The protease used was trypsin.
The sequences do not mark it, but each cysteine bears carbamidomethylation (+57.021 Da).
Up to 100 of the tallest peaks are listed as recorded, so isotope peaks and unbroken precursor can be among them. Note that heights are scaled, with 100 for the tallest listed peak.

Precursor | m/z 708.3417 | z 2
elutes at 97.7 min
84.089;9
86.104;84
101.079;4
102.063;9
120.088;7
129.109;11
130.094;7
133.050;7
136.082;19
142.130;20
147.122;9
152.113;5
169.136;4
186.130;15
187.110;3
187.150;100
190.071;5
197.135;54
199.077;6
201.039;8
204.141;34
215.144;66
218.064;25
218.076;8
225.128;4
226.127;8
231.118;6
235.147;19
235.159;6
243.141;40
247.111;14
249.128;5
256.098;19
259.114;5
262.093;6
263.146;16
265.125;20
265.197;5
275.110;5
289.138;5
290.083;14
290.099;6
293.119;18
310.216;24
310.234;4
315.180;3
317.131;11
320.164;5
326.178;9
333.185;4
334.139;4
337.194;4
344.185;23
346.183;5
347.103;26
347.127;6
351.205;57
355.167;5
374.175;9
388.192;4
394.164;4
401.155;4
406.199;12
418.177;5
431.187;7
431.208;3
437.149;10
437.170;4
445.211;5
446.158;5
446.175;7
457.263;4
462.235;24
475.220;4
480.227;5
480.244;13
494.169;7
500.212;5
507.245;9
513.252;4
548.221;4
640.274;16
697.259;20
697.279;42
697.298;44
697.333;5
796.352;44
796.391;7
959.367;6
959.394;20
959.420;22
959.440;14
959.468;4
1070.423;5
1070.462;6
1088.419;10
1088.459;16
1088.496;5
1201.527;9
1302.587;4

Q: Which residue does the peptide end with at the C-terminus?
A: Lysine, i.e. K.

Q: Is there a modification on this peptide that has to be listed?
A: None to report.

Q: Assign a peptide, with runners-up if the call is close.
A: ITLEYVGCEFGK
Confidence: 99%

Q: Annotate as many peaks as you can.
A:
m/z 187.150: a2
m/z 215.144: b2
m/z 351.205: y3
m/z 197.135: b2-H2O
m/z 796.352: y7
m/z 697.298: y6
m/z 204.141: y2
m/z 347.103: internal GCE
m/z 462.235: y4-H2O
m/z 310.216: b3-H2O
m/z 344.185: internal TLE
m/z 959.420: y8
m/z 640.274: y5
m/z 1088.459: y9
m/z 480.244: y4
m/z 406.199: internal LEY
m/z 317.131: internal VGC
m/z 437.149: internal CEF
m/z 1201.527: y10
m/z 507.245: internal TLEY
m/z 446.175: internal VGCE
m/z 494.169: internal GCEF
m/z 1070.462: y9-H2O
m/z 320.164: internal YVG
m/z 480.227: y8^2
m/z 1302.587: y11
m/z 388.192: internal LEY-H2O
m/z 457.263: b4
m/z 334.139: internal EFG
m/z 187.110: y2-NH3

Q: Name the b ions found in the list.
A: b2 and b4.

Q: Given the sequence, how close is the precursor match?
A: m/z calculated: 708.3474. Resulting error: -8.1 ppm.

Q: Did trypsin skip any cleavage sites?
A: Count: 0.